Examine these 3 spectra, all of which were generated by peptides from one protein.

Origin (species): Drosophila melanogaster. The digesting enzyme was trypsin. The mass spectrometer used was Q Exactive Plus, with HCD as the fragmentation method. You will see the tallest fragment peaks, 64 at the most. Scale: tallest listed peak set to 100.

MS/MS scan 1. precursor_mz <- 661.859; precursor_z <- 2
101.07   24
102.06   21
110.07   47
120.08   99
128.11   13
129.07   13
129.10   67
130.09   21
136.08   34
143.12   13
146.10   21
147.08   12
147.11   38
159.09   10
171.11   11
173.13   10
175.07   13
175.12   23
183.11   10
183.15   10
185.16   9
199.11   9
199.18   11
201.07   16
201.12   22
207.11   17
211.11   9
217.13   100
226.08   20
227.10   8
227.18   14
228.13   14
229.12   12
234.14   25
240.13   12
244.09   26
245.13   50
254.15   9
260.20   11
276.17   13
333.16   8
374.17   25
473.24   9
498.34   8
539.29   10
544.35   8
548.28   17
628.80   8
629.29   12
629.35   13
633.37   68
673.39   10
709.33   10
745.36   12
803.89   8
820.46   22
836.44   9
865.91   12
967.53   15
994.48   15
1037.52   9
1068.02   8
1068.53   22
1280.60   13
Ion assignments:
147.11 → y1 +K
260.20 → y2 +L
544.35 → y5 +GVQ
673.39 → y6 +E
820.46 → y7 +F
967.53 → y8 +F
228.13 → b2 +LN
129.10 → y1-H2O
130.09 → y1-NH3
539.29 → y9-H2O(2+)
211.11 → b2-NH3
101.07 → immonium Q
102.06 → immonium E
120.08 → immonium F
Possible identities:
- LNQFFEGVQLK, 99%

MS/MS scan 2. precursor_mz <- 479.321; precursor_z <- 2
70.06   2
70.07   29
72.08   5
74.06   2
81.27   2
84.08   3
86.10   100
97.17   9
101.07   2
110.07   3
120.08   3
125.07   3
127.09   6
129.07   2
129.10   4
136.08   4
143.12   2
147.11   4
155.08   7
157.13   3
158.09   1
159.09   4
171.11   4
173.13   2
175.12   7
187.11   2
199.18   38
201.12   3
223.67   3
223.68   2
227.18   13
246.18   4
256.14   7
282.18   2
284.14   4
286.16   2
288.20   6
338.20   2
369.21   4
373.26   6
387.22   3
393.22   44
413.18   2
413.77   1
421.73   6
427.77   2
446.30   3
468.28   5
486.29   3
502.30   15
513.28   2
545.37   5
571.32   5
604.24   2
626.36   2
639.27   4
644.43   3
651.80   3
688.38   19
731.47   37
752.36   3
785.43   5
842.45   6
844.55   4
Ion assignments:
147.11 → y1 +K
246.18 → y2 +V
446.30 → y4 +TV
545.37 → y5 +V
644.43 → y6 +V
731.47 → y7 +S
844.55 → y8 +L
227.18 → b2 +LL
129.10 → y1-H2O
413.77 → y8-H2O(2+)
199.18 → a2
173.13 → internal LS-CO
187.11 → internal SV
201.12 → internal LS
387.22 → internal SVVT
72.08 → immonium V
74.06 → immonium T
84.08 → immonium K-NH3
86.10 → immonium L/I
Possible identities:
- LLSVVTVVK, 99%
Probably mixed in: LGPWEVVR, 2+, precursor 478.27. Ions: b2 171.11, y1 175.12, y3 373.26, y4 502.30, y5 688.38, y6 785.43, y7 842.45

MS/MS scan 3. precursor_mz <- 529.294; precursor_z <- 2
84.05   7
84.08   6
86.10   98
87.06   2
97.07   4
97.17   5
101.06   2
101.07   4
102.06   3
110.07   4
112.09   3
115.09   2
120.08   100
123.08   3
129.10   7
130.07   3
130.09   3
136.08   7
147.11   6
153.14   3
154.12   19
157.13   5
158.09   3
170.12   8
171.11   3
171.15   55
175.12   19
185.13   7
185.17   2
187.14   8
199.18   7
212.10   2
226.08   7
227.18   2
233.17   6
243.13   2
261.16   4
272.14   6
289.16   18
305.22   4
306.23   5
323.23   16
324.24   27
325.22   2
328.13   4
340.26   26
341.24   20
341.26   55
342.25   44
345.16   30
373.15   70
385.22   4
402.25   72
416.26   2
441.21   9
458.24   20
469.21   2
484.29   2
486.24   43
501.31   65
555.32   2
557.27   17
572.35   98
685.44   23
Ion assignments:
175.12 → y1 +R
289.16 → y2 +N
402.25 → y3 +L
501.31 → y4 +V
572.35 → y5 +A
685.44 → y6 +L
226.08 → b2 +[Gln->pyro-Glu]-QN
373.15 → b3 +F
486.24 → b4 +L
557.27 → b5 +A
158.09 → y1-NH3
272.14 → y2-NH3
385.22 → y3-NH3
484.29 → y4-NH3
555.32 → y5-NH3
469.21 → b4-NH3
84.05 → a1
345.16 → a3
458.24 → a4
157.13 → internal LA-CO
171.11 → internal AV
185.13 → internal LA
233.17 → internal FL-CO
261.16 → internal FL
86.10 → immonium L/I
87.06 → immonium N
101.07 → immonium Q
112.09 → immonium R-NH3
120.08 → immonium F
Possible identities:
- [Gln->pyro-Glu]-QNFLAVLNR, 99%

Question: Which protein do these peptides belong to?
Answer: Exocyst complex component 1 (Sec3, Q9VVG4).

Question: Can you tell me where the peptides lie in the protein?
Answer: LLSVVTVVK (26-34), QNFLAVLNR (115-123), LNQFFEGVQLK (773-783).

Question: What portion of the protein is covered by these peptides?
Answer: The covered part amounts to 29 of 889 residues (3%).